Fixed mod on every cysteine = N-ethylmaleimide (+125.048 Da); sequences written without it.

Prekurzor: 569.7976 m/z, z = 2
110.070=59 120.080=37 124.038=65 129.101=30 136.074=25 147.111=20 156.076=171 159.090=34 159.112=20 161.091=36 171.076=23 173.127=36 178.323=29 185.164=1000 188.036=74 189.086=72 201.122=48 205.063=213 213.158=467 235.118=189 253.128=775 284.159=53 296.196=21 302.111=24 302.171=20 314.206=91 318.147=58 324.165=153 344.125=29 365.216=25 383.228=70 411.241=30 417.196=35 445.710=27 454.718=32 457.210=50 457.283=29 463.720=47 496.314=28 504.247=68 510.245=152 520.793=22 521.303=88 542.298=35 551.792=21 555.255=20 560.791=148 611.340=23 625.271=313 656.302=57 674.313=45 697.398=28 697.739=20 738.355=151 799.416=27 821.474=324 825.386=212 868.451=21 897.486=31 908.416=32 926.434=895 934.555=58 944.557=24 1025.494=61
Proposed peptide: LVTSIDWAPH
Estimated confidence: 0.99
Not ruled out: none close
PTMs: none
Elemental formula: C53H79N13O15
Precursor mass error: -1.1 ppm
Backbone bonds with an ion: 9 of 9
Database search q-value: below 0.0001
Neutral mass: 1137.581 Da
Labelled peaks:
110.070=59[Imm-H] 120.080=37[?] 124.038=65[?] 129.101=30[?] 136.074=25[?] 147.111=20[?] 156.076=171[y1] 159.090=34[Imm-W] 159.112=20[?] 161.091=36[internal-TS-CO] 171.076=23[internal-TS-H2O] 173.127=36[internal-VT-CO] 178.323=29[?] 185.164=1000[a2] 188.036=74[?] 189.086=72[internal-TS] 201.122=48[internal-VT] 205.063=213[?] 213.158=467[b2] 235.118=189[y2-H2O] 253.128=775[y2] 284.159=53[internal-TSI-H2O] 296.196=21[b3-H2O] 302.111=24[internal-DW] 302.171=20[internal-TSI] 314.206=91[b3] 318.147=58[?] 324.165=153[y3] 344.125=29[?] 365.216=25[?] 383.228=70[b4-H2O] 411.241=30[?] 417.196=35[internal-TSID] 445.710=27[?] 454.718=32[y8-H2O++] 457.210=50[?] 457.283=29[?] 463.720=47[y8++] 496.314=28[b5-H2O] 504.247=68[y9-H2O++] 510.245=152[y4] 520.793=22[?] 521.303=88[?] 542.298=35[?] 551.792=21[?] 555.255=20[?] 560.791=148[p-H2O++] 611.340=23[b6-H2O] 625.271=313[y5] 656.302=57[?] 674.313=45[?] 697.398=28[?] 697.739=20[?] 738.355=151[y6] 799.416=27[?] 821.474=324[?] 825.386=212[y7] 868.451=21[b8-H2O] 897.486=31[?] 908.416=32[y8-H2O] 926.434=895[y8] 934.555=58[?] 944.557=24[?] 1025.494=61[y9]

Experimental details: Organisms in this study: Yarrowia lipolytica and Rhodotorula toruloides. Experimental condition: strain: IFO0880; material: cells; method: label-free data-dependent acquisition, Orbitrap Fusion Lumos. The digestion used trypsin. Acquired with HCD fragmentation.